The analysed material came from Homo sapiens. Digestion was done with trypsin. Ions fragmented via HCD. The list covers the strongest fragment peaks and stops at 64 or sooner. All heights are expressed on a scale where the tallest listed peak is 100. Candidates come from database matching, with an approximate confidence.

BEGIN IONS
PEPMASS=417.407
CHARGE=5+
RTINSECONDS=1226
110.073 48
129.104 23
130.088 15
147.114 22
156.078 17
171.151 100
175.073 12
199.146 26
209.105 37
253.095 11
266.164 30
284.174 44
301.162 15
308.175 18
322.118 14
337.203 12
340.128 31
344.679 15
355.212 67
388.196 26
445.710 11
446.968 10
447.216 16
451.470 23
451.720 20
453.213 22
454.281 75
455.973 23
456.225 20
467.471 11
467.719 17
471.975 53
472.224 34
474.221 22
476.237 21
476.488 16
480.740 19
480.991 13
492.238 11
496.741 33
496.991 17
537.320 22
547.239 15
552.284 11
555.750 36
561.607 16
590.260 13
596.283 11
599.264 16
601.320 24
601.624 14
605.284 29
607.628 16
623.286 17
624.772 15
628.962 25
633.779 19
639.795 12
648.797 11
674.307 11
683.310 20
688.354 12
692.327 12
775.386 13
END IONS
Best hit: VVSDHLKENNGDSSM[Oxidation]VAHK (99%)
Formula: C85H139N27O32S | Explained intensity: 51% | Bond coverage: 11 of 18 | From protein: Protein phosphatase 1E (PPM1E, Q8WY54) | Position in protein: 449-467 | Protein's organism: Homo sapiens | Residues whose order the peaks leave open: S3-D4, H5-N10
Peaks accounted for: 110.073 (H immonium) | 129.104 (y1-H2O) | 130.088 (y1-NH3) | 147.114 (y1) | 171.151 (a2) | 199.146 (b2) | 266.164 (y2-H2O) | 284.174 (y2) | 301.162 (y5++) | 308.175 (VAH internal) | 322.118 (SDH-H2O internal) | 337.203 (y3-H2O) | 340.128 (SDH internal) | 344.679 (y6++) | 355.212 (y3) | 388.196 (y7++) | 445.710 (y8++) | 453.213 (SDHL internal) | 454.281 (y4) | 474.221 (y9++) | 537.320 (y5-CH4SO) | 561.607 (y15+++) | 601.320 (y5) | 628.962 (y17+++) | 688.354 (y6) | 775.386 (y7)